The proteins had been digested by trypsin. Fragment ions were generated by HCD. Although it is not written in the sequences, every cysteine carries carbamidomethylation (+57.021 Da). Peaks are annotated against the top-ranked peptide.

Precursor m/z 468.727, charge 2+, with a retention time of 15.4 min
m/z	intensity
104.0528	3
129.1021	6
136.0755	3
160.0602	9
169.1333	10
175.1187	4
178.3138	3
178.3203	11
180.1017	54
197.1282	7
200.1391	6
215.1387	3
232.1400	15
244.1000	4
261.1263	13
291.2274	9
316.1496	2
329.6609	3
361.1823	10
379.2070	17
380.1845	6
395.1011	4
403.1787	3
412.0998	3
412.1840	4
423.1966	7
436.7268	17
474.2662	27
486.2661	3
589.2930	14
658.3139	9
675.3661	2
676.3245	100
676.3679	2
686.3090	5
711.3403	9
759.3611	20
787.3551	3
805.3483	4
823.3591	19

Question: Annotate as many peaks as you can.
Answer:
- 175.1187: y1 +R
- 232.1400: y2 +G
- 361.1823: y3 +E
- 474.2662: y4 +L
- 589.2930: y5 +D
- 676.3245: y6 +S
- 823.3591: y7 +M[Oxidation]
- 412.1840: y7++
- 261.1263: b2 +LM[Oxidation]
- 658.3139: y6-H2O
- 329.6609: y6-H2O++
- 759.3611: y7-CH4SO
- 805.3483: y7-H2O
- 380.1845: y7-CH4SO++
- 403.1787: y7-H2O++
- 197.1282: b2-CH4SO
- 436.7268: parent-CH4SO++
- 316.1496: internal SDL
- 104.0528: imm(M)

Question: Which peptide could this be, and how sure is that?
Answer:
- LM[Oxidation]SDLEGR: 99%